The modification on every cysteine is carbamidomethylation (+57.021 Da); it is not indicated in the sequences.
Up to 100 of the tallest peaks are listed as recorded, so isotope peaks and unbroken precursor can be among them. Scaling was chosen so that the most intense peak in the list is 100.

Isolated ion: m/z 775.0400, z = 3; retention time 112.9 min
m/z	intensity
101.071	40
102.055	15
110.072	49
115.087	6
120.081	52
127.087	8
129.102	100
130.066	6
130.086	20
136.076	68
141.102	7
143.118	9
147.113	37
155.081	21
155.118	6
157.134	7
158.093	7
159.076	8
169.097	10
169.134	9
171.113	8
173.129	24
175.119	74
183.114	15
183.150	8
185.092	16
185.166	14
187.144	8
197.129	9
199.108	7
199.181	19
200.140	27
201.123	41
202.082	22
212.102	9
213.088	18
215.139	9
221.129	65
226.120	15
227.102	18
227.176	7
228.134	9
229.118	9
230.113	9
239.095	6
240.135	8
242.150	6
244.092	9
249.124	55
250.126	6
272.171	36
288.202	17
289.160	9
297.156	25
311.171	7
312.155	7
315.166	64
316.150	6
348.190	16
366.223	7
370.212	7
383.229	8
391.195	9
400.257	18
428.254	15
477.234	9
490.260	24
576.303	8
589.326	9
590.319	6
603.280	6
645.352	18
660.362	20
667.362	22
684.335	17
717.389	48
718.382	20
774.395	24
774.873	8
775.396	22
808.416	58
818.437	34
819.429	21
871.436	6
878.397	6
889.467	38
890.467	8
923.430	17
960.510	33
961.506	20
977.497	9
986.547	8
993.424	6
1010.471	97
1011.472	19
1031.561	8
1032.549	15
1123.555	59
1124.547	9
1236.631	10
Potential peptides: {"TFVEVDEN[Deamidated]GTQAAAATGAVVSER": "more likely than not", "TFVEVDENGTQ[Deamidated]AAAATGAVVSER": "less likely"}
The fragments leave the site open.
Protein's organism: Homo sapiens
Ion assignments (top candidate): 175.119: y1, 391.195: y3, 490.260: y4, 589.326: y5, 660.362: y6, 717.389: y7, 818.437: y8, 889.467: y9, 960.510: y10, 1031.561: y11, 249.124: b2, 348.190: b3, 477.234: b4, 576.303: b5, 158.093: y1-NH3, 221.129: a2, 212.102: internal-ATG-H2O, 228.134: internal-GAV, 230.113: internal-ATG, 315.166: internal-AAAT, 316.150: internal-VSE, 101.071: immonium Q, 102.055: immonium E, 120.081: immonium F, 250.126: b2 iso1, 890.467: y9 iso1, 961.506: y10 iso1

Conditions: In terms of species, the sample is from Homo sapiens. The sample: material: peripheral blood mononuclear cells; treatment: inflammatory stimulation plus dexamethasone; extract: nuclear proteins; method: Q Exactive LC-MS/MS. The protein sample was treated with trypsin for digestion. Fragmented by HCD.